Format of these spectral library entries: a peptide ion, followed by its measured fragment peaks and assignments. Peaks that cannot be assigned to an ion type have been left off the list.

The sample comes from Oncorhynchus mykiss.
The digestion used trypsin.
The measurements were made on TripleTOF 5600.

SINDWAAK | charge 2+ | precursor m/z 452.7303
(218.152,39) <y2+>
(289.190,62) <y3+>
(475.263,118) <y4+>
(487.199,117) <internal NDWA>
(590.295,90) <y5+>
(599.250,39) <b5-NH3+>
(687.303,52) <b6+>
(704.340,1000) <y6+>
Reliability: 0.99

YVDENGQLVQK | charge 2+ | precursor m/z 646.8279
(228.136,50) <internal VQ>
(235.144,536) <a2+>
(263.138,170) <b2+>
(275.174,177) <y2+>
(374.237,75) <y3+>
(672.413,75) <y6+>
(786.456,229) <y7+>
(915.490,200) <y8+>
(1012.521,100) <y9-H2O+>
(1030.515,1000) <y9+>
Reliability: 0.99

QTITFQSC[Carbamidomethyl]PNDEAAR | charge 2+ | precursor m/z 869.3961
(230.111,396) <b2+>
(325.185,396) <b3-H2O+>
(343.201,396) <b3+>
(427.226,594) <b4-NH3+>
(446.229,605) <y4+>
(675.307,396) <y6+>
(772.354,804) <y7+>
(932.395,438) <y8+>
(1019.439,1000) <y9+>
(1130.448,594) <y10-NH3+>
(1294.543,396) <y11+>
(1395.585,604) <y12+>
Reliability: 0.99

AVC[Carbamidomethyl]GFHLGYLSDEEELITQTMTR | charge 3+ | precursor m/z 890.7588
(215.140,92) <internal IT>
(241.081,138) <internal EE-H2O>
(259.091,116) <internal EE>
(276.168,139) <y2+>
(407.205,170) <y3+>
(508.254,162) <y4+>
(636.313,232) <y5+>
(672.293,184) <b6+>
(719.347,138) <y6-H2O+>
(725.327,114) <b13++>
(737.365,1000) <y6+>
(785.371,164) <b7+>
(850.455,935) <y7+>
(963.543,418) <y8+>
(1005.466,137) <b9+>
(1074.572,92) <y9-H2O+>
(1092.591,326) <y9+>
(1118.539,252) <b10+>
(1221.600,83) <y10+>
(1320.604,161) <b12+>
(1449.654,93) <b13+>
Reliability: 0.99